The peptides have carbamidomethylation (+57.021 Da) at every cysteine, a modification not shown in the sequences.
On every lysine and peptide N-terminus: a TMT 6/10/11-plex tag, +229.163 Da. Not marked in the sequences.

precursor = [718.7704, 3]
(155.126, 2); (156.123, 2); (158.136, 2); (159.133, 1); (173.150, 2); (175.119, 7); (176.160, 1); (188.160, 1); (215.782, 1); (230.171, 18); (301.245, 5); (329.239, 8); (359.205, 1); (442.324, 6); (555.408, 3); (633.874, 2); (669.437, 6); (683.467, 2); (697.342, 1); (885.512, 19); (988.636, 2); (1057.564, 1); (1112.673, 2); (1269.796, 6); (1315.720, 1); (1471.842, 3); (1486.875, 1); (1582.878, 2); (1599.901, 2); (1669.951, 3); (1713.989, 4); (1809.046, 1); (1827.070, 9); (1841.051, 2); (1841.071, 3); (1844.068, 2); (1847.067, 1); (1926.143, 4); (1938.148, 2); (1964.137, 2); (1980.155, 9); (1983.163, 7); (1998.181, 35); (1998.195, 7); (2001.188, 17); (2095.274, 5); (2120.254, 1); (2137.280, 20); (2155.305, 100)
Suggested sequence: VLLQGKGDSEHKR - very high
Precursor error: +0.2 ppm
Explained intensity: 26%
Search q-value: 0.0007
Source protein: Myosin-9 (MYH9, P35579)
Protein's organism: Homo sapiens
Precursor neutral mass: 2153.289 Da
Matched peaks: 885.512: y5+; 230.171: intact tag; 329.239: b1+; 175.119: y1+; 1269.796: b8+; 442.324: b2+; 669.437: y3+; 301.245: a1+; 555.408: b3+; 1471.842: y9+; 1599.901: y10+; 1582.878: y10-NH3+; 683.467: b4+; 1057.564: y7+; 1809.046: y12-NH3+

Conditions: organism=Homo sapiens. Sample conditions: strain: iPSC line with NKX2-1 GFP and SFTPC tdTomato reporters; material: iPSC-derived alveolar epithelial type 2 cells; genotype: doxycycline-inducible KRAS G12D in AAVS1; extract: whole proteome; tmt mix: doxycycline vs vehicle. The proteins underwent trypsin digestion. These spectra were measured on Q Exactive HF-X. Note that fragments of known charge are reported as if singly charged.